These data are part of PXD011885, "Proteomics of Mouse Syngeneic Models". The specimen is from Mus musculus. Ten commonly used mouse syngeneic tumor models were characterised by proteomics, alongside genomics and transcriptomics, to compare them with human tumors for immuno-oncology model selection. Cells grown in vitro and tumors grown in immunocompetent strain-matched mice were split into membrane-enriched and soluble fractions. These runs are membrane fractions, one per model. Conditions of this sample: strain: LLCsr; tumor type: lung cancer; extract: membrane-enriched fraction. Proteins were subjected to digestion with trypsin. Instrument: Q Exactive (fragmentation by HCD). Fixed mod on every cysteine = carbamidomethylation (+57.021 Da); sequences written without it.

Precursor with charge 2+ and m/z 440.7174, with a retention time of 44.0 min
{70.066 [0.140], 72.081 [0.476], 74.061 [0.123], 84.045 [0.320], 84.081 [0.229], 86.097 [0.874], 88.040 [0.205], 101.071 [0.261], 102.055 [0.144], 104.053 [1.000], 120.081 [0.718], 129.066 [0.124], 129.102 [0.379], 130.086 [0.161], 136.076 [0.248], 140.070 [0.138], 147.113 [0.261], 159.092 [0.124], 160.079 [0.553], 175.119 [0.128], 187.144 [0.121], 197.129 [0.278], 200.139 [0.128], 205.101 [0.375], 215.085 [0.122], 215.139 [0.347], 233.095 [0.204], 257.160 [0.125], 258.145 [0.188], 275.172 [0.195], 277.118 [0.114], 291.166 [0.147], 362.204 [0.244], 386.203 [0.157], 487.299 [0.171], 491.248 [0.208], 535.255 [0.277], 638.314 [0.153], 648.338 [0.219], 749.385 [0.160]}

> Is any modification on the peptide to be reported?
No reportable modification.

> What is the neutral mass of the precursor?
Applying (m/z − 1.00728) × 2 yields 879.420 Da.

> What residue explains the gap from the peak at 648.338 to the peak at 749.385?
Between the peaks lies a gap of 101.047, matching threonine (T), for which the residue mass is 101.048.

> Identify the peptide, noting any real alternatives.
MTIMEQK (prob. 0.99)

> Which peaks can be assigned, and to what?
Imm-T = 74.06; Imm-E-18 = 84.05; Imm-K-17 = 84.08; Imm-L/I = 86.10; Imm-Q = 101.07; Imm-E = 102.06; Imm-M = 104.05; y1-18 = 129.10; y1-17 = 130.09; y1 = 147.11; a2 = 205.10; b2-18 = 215.09; b2 = 233.10; y2-18 = 257.16; y2-17 = 258.15; y2 = 275.17; y3-18 = 386.20; y4 = 535.26; y5 = 648.34; y6 = 749.39

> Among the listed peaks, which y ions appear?
y1, y2, y4, y5 and y6.

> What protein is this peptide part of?
ATP-binding cassette sub-family D member 3 (Abcd3, P55096), residues 254 to 260.